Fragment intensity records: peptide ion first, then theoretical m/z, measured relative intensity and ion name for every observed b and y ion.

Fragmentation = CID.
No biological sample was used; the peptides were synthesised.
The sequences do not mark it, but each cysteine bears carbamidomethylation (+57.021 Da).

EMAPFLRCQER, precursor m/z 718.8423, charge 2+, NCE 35
261.09, 3 "b2";
304.16, 3 "y2";
332.13, 1 "b3";
374.68, 1 "y5²⁺";
423.22, 1 "b7²⁺";
429.18, 1 "b4";
431.22, 1 "y6²⁺";
432.22, 2 "y3";
503.24, 1 "b8²⁺";
504.76, 1 "y7²⁺";
553.28, 13 "y8²⁺";
576.25, 1 "b5";
588.80, 11 "y9²⁺";
592.25, 13 "y4";
631.79, 1 "b10²⁺";
654.32, 100 "y10²⁺";
689.33, 5 "b6";
748.35, 1 "y5";
845.43, 8 "b7";
861.44, 1 "y6";
1005.46, 2 "b8";
1008.50, 1 "y7";
1105.56, 3 "y8";
1133.52, 5 "b9";
1176.59, 1 "y9";
1262.57, 23 "b10";
1307.63, 1 "y10"

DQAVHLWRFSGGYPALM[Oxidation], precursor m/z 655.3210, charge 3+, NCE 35
244.09, 1 "b2";
276.13, 1 "b5²⁺";
279.14, 27 "y2";
315.13, 1 "b3";
350.17, 2 "y3";
414.20, 1 "b4";
447.23, 52 "y4";
503.76, 2 "b8²⁺";
551.26, 2 "b5";
557.77, 5 "y10²⁺";
577.30, 4 "b9²⁺";
610.29, 3 "y5";
620.81, 4 "b10²⁺";
664.34, 2 "b6";
667.31, 1 "y6";
677.84, 3 "b12²⁺";
707.35, 1 "y12²⁺";
724.33, 1 "y7";
759.37, 100 "b13²⁺";
807.89, 5 "b14²⁺";
811.37, 1 "y8";
850.42, 4 "b7";
860.94, 5 "y15²⁺";
958.43, 1 "y9";
1006.52, 1 "b8";
1114.54, 1 "y10";
1153.59, 1 "b9";
1240.62, 1 "b10";
1297.64, 1 "b11";
1300.61, 1 "y11";
1354.67, 1 "b12";
1517.73, 2 "b13"

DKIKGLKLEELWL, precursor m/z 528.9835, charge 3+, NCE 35
179.11, 1 "b3²⁺";
271.67, 1 "b5²⁺";
392.26, 1 "b7²⁺";
465.77, 1 "y7²⁺";
522.31, 1 "y8²⁺";
542.33, 2 "b5";
550.82, 1 "y9²⁺";
560.31, 2 "y4";
614.87, 2 "y10²⁺";
634.38, 87 "b11²⁺";
655.41, 8 "b6";
671.41, 14 "y11²⁺";
727.42, 100 "b12²⁺";
735.46, 1 "y12²⁺";
783.51, 3 "b7";
802.43, 1 "y6";
896.59, 1 "b8";
930.53, 1 "y7";
1025.64, 2 "b9";
1043.61, 1 "y8";
1100.64, 1 "y9";
1154.68, 1 "b10";
1267.76, 1 "b11";
1341.81, 1 "y11"

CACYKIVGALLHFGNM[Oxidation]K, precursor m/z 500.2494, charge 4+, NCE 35
147.11, 1 "y1";
232.08, 6 "b2";
233.11, 2 "y4²⁺";
250.45, 1 "y6³⁺";
288.15, 3 "y7³⁺";
294.15, 1 "y2";
306.64, 3 "y5²⁺";
325.84, 2 "y8³⁺";
342.14, 8 "b5²⁺";
349.52, 2 "y9³⁺";
368.53, 1 "y10³⁺";
375.17, 20 "y6²⁺";
392.11, 12 "b3";
398.68, 22 "b6²⁺";
401.55, 16 "y11³⁺";
408.19, 3 "y3";
431.72, 6 "y7²⁺";
439.24, 13 "y12³⁺";
448.21, 23 "b7²⁺";
462.91, 27 "b12³⁺";
465.21, 15 "y4";
481.94, 35 "y13³⁺";
488.26, 11 "y8²⁺";
512.24, 7 "b9²⁺";
523.78, 13 "y9²⁺";
530.94, 1 "b14³⁺";
536.30, 7 "y14³⁺";
552.29, 100 "y10²⁺";
555.17, 13 "b4";
568.78, 15 "b10²⁺";
568.95, 15 "b15³⁺";
589.64, 51 "y15³⁺";
601.82, 100 "y11²⁺";
612.28, 30 "y5";
613.32, 27 "y16³⁺";
625.33, 4 "b11²⁺";
658.36, 26 "y12²⁺";
683.26, 17 "b5";
693.85, 23 "b12²⁺";
722.41, 3 "y13²⁺";
749.34, 11 "y6";
767.39, 1 "b13²⁺";
795.90, 1 "b14²⁺";
796.35, 16 "b6";
803.94, 1 "y14²⁺";
852.92, 1 "b15²⁺";
862.42, 3 "y7";
883.96, 1 "y15²⁺";
895.42, 1 "b7";
919.48, 1 "y16²⁺";
952.44, 1 "b8";
975.51, 1 "y8";
1023.48, 2 "b9";
1046.55, 1 "y9";
1103.57, 1 "y10";
1136.56, 1 "b10";
1249.64, 1 "b11"